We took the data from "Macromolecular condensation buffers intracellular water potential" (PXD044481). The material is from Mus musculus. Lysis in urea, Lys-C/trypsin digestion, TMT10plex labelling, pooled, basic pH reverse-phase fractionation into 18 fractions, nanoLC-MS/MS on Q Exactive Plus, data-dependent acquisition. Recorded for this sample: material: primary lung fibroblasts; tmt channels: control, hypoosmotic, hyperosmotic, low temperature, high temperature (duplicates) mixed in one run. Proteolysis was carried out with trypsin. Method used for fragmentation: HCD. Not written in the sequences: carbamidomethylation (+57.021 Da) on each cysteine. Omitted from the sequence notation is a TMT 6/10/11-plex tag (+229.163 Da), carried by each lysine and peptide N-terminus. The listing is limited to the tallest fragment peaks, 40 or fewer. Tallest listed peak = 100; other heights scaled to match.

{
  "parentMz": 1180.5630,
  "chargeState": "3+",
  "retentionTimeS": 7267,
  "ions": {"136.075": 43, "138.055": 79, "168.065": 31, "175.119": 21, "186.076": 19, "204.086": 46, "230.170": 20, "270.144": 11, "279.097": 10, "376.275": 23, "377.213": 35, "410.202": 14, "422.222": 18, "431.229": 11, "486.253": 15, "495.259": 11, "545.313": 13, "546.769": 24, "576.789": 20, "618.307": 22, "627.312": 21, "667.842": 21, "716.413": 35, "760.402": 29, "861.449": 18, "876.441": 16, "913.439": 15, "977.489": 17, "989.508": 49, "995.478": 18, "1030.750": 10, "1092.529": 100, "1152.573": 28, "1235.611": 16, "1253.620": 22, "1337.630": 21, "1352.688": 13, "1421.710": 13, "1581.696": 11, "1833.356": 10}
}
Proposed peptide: DLSSQTQYTVSVSAVYDEGTSPPATAYDTTR
Estimated confidence: 90%
Modifications: only the fixed ones
Elemental formula: C149[13C]4H236N37[15N]O58
Error: -3.3 ppm
Intensity explained: 53%
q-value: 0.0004
Source protein: Collagen alpha-1(XII) chain (Col12a1, Q60847)
Location: 1623-1653
Residues whose order the peaks leave open: D1-S3, S4-Q5, S11-Y16, D17-E18, G19-S21, P23-D28
Peak labels:
- 1092.529: y10
- 989.508: b7
- 136.075: immonium Y
- 377.213: y3
- 760.402: b5
- 1152.573: b8
- 546.769: y10^2
- 1253.620: b9
- 175.119: y1
- 1337.630: y13
- 230.170: intact tag
- 995.478: y9
- 861.449: b6
- 1235.611: b9-H2O
- 1421.710: b11-H2O
- 1352.688: b10
- 545.313: b3
- 1581.696: y15
- 270.144: PAT internal
- 279.097: YD internal